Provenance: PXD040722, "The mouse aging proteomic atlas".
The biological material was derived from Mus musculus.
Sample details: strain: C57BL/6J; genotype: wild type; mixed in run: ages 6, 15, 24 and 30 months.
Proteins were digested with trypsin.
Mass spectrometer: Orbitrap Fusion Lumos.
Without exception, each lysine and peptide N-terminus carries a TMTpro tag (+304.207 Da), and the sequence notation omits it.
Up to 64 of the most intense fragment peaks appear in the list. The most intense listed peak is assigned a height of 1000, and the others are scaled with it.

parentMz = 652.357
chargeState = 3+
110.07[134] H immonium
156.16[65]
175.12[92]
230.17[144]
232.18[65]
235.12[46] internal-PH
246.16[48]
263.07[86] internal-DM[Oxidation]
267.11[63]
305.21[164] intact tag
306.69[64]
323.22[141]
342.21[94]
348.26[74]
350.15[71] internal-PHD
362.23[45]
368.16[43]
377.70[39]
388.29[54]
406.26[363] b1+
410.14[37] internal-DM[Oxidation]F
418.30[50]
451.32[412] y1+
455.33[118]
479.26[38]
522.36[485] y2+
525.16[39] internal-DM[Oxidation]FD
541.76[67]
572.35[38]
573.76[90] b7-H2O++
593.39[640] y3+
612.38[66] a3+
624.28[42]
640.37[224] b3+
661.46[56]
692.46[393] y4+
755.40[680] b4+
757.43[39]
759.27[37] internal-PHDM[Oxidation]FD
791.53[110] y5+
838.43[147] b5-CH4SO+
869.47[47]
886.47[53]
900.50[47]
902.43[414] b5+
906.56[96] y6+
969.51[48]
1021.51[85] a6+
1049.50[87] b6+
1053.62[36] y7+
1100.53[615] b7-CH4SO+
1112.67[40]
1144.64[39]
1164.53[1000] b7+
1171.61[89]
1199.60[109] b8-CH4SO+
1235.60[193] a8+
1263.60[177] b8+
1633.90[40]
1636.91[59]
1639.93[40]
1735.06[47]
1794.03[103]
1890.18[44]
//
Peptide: TPHDM[Oxidation]FDVVAAK
Posterior probability: 0.99
Also possible: none in contention
Formula: C75[13C]14H141N17[15N]4O25S
Bonds covered: 10 of 11
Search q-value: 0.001
Organism: Mus musculus
Observed mass: 1954.049 Da
Order taken from the database: P2-H3